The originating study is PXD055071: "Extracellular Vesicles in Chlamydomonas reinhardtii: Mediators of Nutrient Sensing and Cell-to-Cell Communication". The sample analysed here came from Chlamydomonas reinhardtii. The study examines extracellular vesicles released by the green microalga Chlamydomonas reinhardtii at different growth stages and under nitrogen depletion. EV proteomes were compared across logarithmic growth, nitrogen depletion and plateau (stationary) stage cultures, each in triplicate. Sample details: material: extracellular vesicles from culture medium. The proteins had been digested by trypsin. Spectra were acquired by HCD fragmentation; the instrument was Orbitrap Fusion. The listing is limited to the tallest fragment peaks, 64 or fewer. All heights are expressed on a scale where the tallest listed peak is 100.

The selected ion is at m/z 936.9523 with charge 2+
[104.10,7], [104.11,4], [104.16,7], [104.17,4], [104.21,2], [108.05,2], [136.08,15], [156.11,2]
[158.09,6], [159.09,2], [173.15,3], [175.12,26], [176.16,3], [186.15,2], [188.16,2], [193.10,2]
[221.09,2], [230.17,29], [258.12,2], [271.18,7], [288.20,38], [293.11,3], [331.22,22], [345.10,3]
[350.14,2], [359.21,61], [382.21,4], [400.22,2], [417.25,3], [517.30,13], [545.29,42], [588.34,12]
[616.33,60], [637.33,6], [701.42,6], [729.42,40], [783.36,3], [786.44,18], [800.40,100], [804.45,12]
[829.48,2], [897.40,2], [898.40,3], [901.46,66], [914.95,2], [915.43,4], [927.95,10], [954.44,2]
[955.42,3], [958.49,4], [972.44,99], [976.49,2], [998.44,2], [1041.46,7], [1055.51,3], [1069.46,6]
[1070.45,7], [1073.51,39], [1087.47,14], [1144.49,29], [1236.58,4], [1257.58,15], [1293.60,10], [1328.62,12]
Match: [TMT6plex]-EWALGN[Deamidated]GDYGYELR (confident, 99%)
Mods: a TMT 6/10/11-plex tag on the N-terminus and deamidation on N6 | Intensity explained: 92% | Bond coverage: 13 of 13 | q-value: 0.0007 | Source protein: Pherophorin domain-containing protein (CHLRE_10g451752v5, A0A2K3DB82) | Location: 131-144 | Species: Chlamydomonas reinhardtii | Order taken from the database: none
Peak identities:
175.12,y1 +R
288.20,y2 +L
417.25,y3 +E
637.33,y5 +GY
800.40,y6 +Y
915.43,y7 +D
972.44,y8 +G
1087.47,y9 +N[Deamidated]
1144.49,y10 +G
1257.58,y11 +L
1328.62,y12 +A
359.21,b1 +[TMT6plex]-E
545.29,b2 +W
616.33,b3 +A
729.42,b4 +L
786.44,b5 +G
901.46,b6 +N[Deamidated]
958.49,b7 +G
1073.51,b8 +D
1236.58,b9 +Y
1293.60,b10 +G
158.09,y1-NH3
271.18,y2-NH3
400.22,y3-NH3
783.36,y6-NH3
898.40,y7-NH3
954.44,y8-H2O
955.42,y8-NH3
1069.46,y9-H2O
1070.45,y9-NH3
1055.51,b8-H2O
331.22,a1
517.30,a2
588.34,a3
701.42,a4
927.95,p-H2O 2+
193.10,int(YG-CO)
221.09,int(YG)
258.12,int(WA)
293.11,int(YE)
345.10,int(GN[Deamidated]GD)
350.14,int(GYE)
136.08,imm Y
159.09,imm W
230.17,intact tag